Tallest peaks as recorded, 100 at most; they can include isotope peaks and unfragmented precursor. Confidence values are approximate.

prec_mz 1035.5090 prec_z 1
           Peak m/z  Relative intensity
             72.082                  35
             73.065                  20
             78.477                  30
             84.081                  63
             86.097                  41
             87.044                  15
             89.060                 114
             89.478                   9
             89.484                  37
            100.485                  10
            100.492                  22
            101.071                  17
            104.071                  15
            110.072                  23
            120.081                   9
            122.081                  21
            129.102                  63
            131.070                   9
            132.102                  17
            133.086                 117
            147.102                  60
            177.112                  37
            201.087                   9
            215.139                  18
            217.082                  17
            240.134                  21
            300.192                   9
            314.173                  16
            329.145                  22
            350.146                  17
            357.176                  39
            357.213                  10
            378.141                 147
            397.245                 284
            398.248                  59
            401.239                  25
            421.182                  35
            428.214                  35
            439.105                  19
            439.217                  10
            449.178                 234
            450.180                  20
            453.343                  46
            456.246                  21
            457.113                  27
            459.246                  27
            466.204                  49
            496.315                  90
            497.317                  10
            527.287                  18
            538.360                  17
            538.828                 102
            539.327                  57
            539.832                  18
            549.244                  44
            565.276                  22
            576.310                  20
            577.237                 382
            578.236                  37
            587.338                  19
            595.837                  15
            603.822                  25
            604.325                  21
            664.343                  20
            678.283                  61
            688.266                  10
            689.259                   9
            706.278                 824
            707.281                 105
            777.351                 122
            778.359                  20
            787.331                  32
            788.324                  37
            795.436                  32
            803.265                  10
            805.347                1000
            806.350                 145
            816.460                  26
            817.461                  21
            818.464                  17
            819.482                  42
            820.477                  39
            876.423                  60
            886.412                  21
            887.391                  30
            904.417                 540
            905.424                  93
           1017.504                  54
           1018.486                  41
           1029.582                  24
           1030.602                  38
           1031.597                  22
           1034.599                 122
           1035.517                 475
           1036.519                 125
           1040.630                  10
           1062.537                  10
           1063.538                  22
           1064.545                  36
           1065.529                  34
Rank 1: (pyro)-QEHAQEVVL, probability 0.99
Mods: cyclisation to pyroglutamate on the N-terminus | Calculated mass: 1034.5033 Da | Precursor error: -1.5 ppm | Intensity explained: 70% | Bond coverage: 7 of 8 | Species: Homo sapiens
Labelled peaks:
* 132.102 = y1+
* 587.338 = y5+
* 795.436 = y7+
* 378.141 = b3+
* 449.178 = b4+
* 577.237 = b5+
* 706.278 = b6+
* 805.347 = b7+
* 904.417 = b8+
* 688.266 = b6-H2O+
* 689.259 = b6-NH3+
* 787.331 = b7-H2O+
* 788.324 = b7-NH3+
* 886.412 = b8-H2O+
* 887.391 = b8-NH3+
* 350.146 = a3+
* 421.182 = a4+
* 549.244 = a5+
* 678.283 = a6+
* 777.351 = a7+
* 876.423 = a8+
* 1017.504 = precursor-H2O+
* 1018.486 = precursor-NH3+
* 1035.517 = precursor+
* 329.145 = int AQE
* 357.176 = int QEV
* 428.214 = int AQEV
* 456.246 = int QEVV
* 466.204 = int EHAQ
* 72.082 = imm. V
* 86.097 = imm. L/I
* 101.071 = imm. Q
* 110.072 = imm. H
* 450.180 = b4+ isotope
* 578.236 = b5+ isotope
* 707.281 = b6+ isotope
* 778.359 = a7+ isotope
* 806.350 = b7+ isotope
* 905.424 = b8+ isotope
* 1036.519 = precursor+ isotope

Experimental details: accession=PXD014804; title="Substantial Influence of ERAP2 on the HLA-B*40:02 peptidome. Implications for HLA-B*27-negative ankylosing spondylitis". Organism of origin: Homo sapiens. Conditions of this sample: strain: HMy2.C1R transfected with HLA-B*40:02; material: B lymphoblastoid cells; extract: HLA class I-bound peptides (W6/32 immunoaffinity, acid elution). Which protease was used? None; the peptides were measured undigested. Note that the data were acquired on Q Exactive with HCD fragmentation.